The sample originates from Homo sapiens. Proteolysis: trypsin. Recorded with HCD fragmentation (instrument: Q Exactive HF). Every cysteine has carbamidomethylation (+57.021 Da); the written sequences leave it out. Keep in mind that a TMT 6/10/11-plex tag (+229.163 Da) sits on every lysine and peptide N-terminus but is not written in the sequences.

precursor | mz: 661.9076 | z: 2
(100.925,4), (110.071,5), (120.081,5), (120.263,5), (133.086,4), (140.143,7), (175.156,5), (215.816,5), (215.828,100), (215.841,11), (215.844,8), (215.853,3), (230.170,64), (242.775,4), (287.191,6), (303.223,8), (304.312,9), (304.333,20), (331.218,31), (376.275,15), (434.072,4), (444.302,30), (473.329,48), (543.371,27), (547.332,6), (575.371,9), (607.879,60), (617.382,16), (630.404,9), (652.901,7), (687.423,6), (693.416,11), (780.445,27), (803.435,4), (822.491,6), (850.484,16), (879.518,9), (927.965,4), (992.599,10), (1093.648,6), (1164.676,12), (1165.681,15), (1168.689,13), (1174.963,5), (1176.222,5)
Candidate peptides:
1. TLVSGYPK	99%
Molecular formula: C56[13C]8H105N11[15N]2O16 | Theoretical neutral mass: 1321.8011 Da | Precursor mass error: -0.4 ppm | Explained intensity: 47% | From protein: Hemopexin (HPX, P02790) | Protein positions: 336-343 | Measured neutral mass: 1321.801 Da | Termini: one end was not made by the enzyme | Order taken from the database: none
Annotation: 376.275 [y1 +K], 473.329 [y2 +P], 693.416 [y4 +GY], 780.445 [y5 +S], 879.518 [y6 +V], 992.599 [y7 +L], 331.218 [b1 +T], 444.302 [b2 +L], 543.371 [b3 +V], 630.404 [b4 +S], 687.423 [b5 +G], 850.484 [b6 +Y], 303.223 [a1], 822.491 [a6], 652.901 [prec-H2O 2+], 230.170 [tag ion]